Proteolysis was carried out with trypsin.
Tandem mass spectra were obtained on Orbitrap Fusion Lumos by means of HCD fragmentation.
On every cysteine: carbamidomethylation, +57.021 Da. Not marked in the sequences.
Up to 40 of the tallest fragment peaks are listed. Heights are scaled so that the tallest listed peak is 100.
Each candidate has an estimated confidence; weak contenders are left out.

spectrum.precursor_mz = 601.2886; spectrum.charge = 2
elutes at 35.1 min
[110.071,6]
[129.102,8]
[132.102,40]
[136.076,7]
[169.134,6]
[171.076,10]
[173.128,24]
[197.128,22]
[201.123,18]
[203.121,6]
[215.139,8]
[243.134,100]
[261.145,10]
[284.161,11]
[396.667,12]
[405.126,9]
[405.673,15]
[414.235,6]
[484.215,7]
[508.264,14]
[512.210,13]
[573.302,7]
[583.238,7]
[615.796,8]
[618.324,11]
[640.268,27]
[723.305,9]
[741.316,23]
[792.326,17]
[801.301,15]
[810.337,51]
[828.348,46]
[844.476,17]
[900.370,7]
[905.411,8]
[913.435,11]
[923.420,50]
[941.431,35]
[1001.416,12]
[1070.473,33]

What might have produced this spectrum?
DGTTHQTSLEL, 0.99

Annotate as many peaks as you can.
m/z 132.10: y1
m/z 261.15: y2
m/z 512.21: b5
m/z 640.27: b6
m/z 741.32: b7
m/z 828.35: b8
m/z 941.43: b9
m/z 1070.47: b10
m/z 243.13: y2-H2O
m/z 723.31: b7-H2O
m/z 810.34: b8-H2O
m/z 405.67: b8-H2O++
m/z 923.42: b9-H2O
m/z 484.22: a5
m/z 913.44: a9
m/z 173.13: SL-CO internal
m/z 201.12: SL internal
m/z 110.07: immonium H